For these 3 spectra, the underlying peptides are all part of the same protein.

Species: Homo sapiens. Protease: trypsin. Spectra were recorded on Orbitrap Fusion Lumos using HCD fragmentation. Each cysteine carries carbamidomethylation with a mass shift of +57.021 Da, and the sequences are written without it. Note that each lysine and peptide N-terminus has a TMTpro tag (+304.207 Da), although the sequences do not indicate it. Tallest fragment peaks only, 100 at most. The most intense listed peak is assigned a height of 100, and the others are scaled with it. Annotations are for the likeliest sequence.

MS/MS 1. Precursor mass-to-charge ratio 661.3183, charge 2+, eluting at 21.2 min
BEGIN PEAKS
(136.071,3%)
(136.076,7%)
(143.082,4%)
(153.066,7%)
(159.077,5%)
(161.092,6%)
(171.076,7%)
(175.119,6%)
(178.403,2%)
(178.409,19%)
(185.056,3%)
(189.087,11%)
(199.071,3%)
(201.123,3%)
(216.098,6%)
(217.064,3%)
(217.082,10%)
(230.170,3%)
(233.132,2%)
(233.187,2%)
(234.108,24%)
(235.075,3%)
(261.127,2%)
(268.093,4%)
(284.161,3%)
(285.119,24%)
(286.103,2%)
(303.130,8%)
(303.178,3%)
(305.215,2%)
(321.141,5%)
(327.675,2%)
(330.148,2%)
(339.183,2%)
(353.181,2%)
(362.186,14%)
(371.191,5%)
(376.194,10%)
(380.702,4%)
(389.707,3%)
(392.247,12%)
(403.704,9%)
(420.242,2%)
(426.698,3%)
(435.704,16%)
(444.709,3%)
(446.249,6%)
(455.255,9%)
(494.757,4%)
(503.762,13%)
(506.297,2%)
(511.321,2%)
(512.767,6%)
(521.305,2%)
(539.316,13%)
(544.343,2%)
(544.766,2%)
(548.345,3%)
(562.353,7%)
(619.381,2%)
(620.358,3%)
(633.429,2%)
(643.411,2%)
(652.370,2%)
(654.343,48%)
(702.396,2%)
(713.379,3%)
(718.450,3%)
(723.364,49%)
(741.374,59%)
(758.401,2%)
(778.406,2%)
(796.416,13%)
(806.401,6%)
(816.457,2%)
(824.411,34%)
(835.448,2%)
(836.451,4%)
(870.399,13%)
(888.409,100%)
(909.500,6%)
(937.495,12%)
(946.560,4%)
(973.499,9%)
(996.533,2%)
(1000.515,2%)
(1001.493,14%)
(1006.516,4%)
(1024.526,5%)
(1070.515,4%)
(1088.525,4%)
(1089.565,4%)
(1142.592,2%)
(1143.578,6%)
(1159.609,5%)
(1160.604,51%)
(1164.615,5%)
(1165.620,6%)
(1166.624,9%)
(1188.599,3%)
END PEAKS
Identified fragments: y2 234.108, y3 321.141, b1 392.247, b2 539.316, b3 654.343, b4 741.374, b5 888.409, b6 1001.493, b7 1088.525, y2-H2O 216.098, y2-NH3 217.082, y3-H2O 303.130, b2-H2O 521.305, b4-H2O 723.364, b5-CH4SO 824.411, b5-H2O 870.399, b6-CH4SO 937.495, b7-CH4SO 1024.526, b7-H2O 1070.515, a2 511.321, a4 713.379, a6 973.499, internal ST-CO 161.092, internal ST-H2O 171.076, internal ST 189.087, internal IS 201.123, internal SM(ox)-H2O 217.064, internal M(ox)I-CO 233.132, internal SM(ox) 235.075, internal M(ox)I 261.127, tag ion 305.215
Match: SFDSM(ox)ISTN (prob. 0.99)

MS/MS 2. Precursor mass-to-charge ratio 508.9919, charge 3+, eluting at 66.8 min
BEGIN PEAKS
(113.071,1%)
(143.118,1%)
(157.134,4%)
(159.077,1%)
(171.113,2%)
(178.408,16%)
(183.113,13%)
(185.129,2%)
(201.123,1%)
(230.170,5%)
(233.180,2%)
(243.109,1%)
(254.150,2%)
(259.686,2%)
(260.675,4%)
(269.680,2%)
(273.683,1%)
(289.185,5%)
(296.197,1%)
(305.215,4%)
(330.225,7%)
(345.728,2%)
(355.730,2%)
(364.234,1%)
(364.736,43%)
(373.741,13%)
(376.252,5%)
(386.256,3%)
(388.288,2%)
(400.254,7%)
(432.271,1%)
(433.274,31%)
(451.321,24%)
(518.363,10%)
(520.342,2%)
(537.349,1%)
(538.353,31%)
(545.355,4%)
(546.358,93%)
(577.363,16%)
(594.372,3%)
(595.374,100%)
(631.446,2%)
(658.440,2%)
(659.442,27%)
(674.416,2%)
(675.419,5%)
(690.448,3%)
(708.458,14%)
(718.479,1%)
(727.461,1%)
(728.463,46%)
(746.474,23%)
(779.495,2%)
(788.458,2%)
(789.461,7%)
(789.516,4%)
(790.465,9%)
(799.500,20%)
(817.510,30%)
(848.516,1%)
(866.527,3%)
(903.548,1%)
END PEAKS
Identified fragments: y1 451.321, y2 538.353, y2 2+ 269.680, y3 595.374, y4 708.458, y5 779.495, y6 866.527, b1 376.252, b2 433.274, b3 546.358, b4 659.442, b5 746.474, b6 817.510, y2-H2O 520.342, y2-H2O 2+ 260.675, y3-H2O 577.363, y3-H2O 2+ 289.185, y4-H2O 690.448, y4-H2O 2+ 345.728, y6-H2O 848.516, b5-H2O 728.463, b6-H2O 799.500, a3 518.363, a4 631.446, a5 718.479, a6 789.516, internal GI-CO 143.118, internal AL-CO 157.134, internal SA 159.077, internal GI 171.113, internal LS-H2O 183.113, internal AL 185.129, internal LS 201.123, tag ion 305.215
Match: AGILSALGSK (prob. 0.99)

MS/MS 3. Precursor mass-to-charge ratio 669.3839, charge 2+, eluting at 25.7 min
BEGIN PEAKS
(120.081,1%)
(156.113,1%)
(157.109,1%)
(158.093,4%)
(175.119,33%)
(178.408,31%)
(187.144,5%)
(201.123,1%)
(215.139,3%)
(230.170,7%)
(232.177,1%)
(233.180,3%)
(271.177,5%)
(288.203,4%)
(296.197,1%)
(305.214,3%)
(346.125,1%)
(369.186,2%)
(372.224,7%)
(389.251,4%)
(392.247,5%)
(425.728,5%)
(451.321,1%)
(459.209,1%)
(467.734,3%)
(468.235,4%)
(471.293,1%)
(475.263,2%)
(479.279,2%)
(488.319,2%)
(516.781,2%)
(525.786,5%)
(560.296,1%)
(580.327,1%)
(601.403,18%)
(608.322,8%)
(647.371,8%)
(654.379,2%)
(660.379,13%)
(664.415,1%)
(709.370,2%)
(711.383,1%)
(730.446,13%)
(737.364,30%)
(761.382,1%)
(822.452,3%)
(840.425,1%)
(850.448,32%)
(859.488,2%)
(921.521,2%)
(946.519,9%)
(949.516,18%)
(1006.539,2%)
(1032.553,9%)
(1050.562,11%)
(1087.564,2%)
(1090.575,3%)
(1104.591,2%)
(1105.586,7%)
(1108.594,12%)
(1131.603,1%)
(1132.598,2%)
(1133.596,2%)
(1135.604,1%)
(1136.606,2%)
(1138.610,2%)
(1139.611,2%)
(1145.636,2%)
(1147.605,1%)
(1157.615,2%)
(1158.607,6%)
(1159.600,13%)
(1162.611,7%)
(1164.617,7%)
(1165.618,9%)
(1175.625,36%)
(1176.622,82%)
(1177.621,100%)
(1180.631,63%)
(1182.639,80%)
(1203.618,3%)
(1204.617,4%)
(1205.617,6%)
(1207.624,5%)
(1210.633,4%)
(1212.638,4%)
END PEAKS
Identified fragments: y1 175.119, y2 288.203, y3 389.251, y4 488.319, y5 601.403, y6 730.446, y7 859.488, y8 946.519, b1 392.247, b2 479.279, b3 608.322, b4 737.364, b5 850.448, b6 949.516, b7 1050.562, y1-H2O 157.109, y1-NH3 158.093, y2-NH3 271.177, y3-NH3 372.224, y4-NH3 471.293, b7-H2O 1032.553, b8-H2O 1145.636, a3 580.327, a4 709.370, a5 822.452, a6 921.521, p-H2O 2+ 660.379, internal SEE 346.125, internal SEEL 459.209, tag ion 305.214
Match: SSEELVTLR (prob. 0.99)

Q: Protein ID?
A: Glutathione reductase, mitochondrial (GSR, P00390).

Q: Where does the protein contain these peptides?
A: AGILSALGSK (247-256), SFDSMISTN (269-277), SSEELVTLR (514-522).

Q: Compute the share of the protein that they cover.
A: They account for 28 of the protein's 522 residues (5%).